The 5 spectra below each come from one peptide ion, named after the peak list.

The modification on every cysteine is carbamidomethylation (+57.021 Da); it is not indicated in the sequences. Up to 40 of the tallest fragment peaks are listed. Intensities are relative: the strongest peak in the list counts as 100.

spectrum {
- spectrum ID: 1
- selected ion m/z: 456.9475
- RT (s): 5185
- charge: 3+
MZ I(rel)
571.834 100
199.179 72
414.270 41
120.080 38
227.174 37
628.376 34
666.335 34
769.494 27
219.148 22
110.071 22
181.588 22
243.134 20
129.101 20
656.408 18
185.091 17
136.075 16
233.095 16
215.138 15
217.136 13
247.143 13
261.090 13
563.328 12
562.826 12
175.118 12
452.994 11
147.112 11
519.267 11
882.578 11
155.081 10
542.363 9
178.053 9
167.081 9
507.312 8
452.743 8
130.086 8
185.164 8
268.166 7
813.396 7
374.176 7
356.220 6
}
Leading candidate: LLEMILNKPGLK [99%]
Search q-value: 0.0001; Neutral mass: 1367.821 Da; Residues the ladder does not order: P9-L11
Fragment assignments:
- y1-H2O, 129.101
- y1-NH3, 130.086
- y1, 147.112
- int PG, 155.081
- a2, 199.179
- int LE-CO, 215.138
- b2, 227.174
- int EM-CO, 233.095
- int LE, 243.134
- int EM, 261.090
- int PGL, 268.166
- b3, 356.220
- int LEM, 374.176
- y4, 414.270
- y9^2, 507.312
- y5, 542.363
- y10-H2O^2, 562.826
- y10-NH3^2, 563.328
- y10^2, 571.834
- y11^2, 628.376
- y6, 656.408
- y7, 769.494
- y8, 882.578

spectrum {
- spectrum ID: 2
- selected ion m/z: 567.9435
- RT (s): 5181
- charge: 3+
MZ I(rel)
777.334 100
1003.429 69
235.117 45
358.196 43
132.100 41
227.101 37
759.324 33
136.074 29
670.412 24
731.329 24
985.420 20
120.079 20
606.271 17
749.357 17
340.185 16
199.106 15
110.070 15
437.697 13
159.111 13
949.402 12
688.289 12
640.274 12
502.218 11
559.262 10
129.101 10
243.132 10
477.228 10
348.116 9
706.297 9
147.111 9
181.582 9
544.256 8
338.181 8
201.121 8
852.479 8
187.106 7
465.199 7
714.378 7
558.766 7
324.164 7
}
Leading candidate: VDIDTPDINIEGSEGK [90%]
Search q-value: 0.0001; Neutral mass: 1700.809 Da; Residues the ladder does not order: V1-T5, P6-I10, G12-G15
Fragment assignments:
- y1-H2O, 129.101
- y1, 147.111
- a2, 187.106
- y5, 477.228
- b5, 544.256
- y6, 606.271

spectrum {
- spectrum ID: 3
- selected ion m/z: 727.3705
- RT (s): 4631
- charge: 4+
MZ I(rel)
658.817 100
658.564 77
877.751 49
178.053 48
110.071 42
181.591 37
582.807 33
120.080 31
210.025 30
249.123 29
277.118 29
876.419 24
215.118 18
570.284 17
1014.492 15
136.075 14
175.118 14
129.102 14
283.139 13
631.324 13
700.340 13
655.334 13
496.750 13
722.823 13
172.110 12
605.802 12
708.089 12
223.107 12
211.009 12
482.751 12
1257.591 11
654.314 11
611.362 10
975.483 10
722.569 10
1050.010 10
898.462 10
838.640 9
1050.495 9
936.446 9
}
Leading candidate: [Gln->pyro-Glu]-QDRSKGTVHFAVVITDGHVTGSPCGGIK [90%]
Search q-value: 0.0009; Neutral mass: 2905.453 Da; Residues the ladder does not order: Q1-H9, V13-H18, T20-S22, P23-K28
Fragment assignments:
- imm. H, 110.071
- imm. F, 120.080
- y1-H2O, 129.102
- b9^2, 496.750
- b10^2, 570.284
- b11^2, 605.802
- y6, 631.324
- b12^2, 655.334
- y7-H2O, 700.340
- y9, 876.419
- y10, 975.483

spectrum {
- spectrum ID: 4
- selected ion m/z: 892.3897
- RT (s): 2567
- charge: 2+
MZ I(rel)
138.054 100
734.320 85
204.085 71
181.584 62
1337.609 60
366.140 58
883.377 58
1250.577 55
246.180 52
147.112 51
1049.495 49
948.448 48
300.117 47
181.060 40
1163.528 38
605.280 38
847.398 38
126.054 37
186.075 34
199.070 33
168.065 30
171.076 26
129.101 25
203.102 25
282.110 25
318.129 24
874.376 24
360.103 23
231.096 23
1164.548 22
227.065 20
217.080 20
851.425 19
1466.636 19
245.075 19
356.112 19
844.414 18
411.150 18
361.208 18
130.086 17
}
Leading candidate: ESTESSNTTIEDEDVK [99%]
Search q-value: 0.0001; Neutral mass: 1782.765 Da; Residues the ladder does not order: E1-S2, D12-E13
Fragment assignments:
- y1-H2O, 129.101
- y1-NH3, 130.086
- y1, 147.112
- b2-H2O, 199.070
- int TT, 203.102
- b2, 217.080
- int ED-H2O, 227.065
- int TE, 231.096
- int ED, 245.075
- y2, 246.180
- b3-H2O, 300.117
- b3, 318.129
- int DED, 360.103
- y3, 361.208
- y5, 605.280
- y6, 734.320
- y7, 847.398
- precursor-H2O^2, 883.377
- y8, 948.448
- y9, 1049.495
- y10, 1163.528
- y11, 1250.577
- y12, 1337.609
- y13, 1466.636

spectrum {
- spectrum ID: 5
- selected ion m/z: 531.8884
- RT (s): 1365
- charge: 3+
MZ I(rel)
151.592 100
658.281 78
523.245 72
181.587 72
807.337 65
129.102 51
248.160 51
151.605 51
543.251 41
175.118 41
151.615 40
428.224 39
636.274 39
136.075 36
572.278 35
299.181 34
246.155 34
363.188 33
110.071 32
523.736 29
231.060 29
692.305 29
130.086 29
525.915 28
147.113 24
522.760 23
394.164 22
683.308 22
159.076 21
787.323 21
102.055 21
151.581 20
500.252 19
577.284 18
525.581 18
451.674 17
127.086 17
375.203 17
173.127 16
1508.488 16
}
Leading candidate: RAAEDDEDDDVDTK [99%]
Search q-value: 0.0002; Neutral mass: 1592.643 Da; Residues the ladder does not order: R1-A3, D10-V11
Fragment assignments:
- imm. E, 102.055
- y1-H2O, 129.102
- y1-NH3, 130.086
- y1, 147.113
- y2, 248.160
- b3, 299.181
- y3, 363.188
- b7^2, 394.164
- b4, 428.224
- b8^2, 451.674
- b5, 543.251
- y5, 577.284
- b6, 658.281
- y6, 692.305
- b7, 787.323
- y7, 807.337

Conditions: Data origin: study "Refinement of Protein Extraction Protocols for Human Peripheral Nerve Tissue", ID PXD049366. Species sampled: Homo sapiens. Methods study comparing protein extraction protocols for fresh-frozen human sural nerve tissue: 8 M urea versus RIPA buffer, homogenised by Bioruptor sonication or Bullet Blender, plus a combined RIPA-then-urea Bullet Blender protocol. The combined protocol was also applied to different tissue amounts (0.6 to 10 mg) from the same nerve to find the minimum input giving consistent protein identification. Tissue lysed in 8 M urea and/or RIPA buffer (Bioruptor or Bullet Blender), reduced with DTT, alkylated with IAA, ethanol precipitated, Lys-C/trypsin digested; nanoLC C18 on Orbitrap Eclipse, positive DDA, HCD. The enzyme used for digestion was trypsin. The spectra come from Orbitrap Eclipse, and fragmentation was by HCD.